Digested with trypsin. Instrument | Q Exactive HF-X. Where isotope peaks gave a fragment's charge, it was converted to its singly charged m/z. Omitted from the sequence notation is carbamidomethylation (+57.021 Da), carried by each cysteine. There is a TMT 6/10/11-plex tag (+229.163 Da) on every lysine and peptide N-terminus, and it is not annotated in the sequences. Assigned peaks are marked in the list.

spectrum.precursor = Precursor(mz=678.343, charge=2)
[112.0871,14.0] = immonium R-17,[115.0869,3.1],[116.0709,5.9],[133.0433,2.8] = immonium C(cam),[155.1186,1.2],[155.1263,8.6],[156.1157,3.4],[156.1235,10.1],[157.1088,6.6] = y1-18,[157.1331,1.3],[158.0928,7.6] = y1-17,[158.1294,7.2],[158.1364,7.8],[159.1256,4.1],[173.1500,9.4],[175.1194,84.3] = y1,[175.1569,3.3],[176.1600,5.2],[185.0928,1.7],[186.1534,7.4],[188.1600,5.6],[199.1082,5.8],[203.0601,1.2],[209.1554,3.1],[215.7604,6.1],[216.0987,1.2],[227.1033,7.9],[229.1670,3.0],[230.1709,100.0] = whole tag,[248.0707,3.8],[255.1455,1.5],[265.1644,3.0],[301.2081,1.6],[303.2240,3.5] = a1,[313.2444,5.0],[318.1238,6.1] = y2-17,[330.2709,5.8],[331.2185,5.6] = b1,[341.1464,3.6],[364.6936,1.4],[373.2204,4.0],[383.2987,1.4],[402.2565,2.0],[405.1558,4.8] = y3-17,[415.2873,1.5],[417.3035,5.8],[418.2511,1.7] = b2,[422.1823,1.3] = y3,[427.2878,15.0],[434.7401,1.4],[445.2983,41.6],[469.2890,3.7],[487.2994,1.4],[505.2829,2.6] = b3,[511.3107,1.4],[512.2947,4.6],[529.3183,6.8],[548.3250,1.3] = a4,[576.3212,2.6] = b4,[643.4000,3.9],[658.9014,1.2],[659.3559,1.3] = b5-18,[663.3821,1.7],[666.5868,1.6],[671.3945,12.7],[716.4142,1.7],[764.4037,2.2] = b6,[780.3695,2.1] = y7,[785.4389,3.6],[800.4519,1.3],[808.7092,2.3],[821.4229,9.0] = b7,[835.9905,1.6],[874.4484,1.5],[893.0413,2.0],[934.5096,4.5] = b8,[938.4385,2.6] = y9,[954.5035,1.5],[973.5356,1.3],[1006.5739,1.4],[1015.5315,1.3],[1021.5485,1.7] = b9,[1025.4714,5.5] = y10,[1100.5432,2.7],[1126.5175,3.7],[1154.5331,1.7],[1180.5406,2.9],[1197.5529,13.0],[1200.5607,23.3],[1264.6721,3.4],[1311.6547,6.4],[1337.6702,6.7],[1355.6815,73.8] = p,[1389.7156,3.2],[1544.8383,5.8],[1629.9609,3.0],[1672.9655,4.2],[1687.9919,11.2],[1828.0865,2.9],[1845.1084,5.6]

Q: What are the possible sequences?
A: TSSATSGLSCR, 0.99

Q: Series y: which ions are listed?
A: y1, y3, y7, y9 and y10.

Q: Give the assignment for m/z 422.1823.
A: m/z 422.1823 = y3; the last 3 residues (SCR), charge 1+.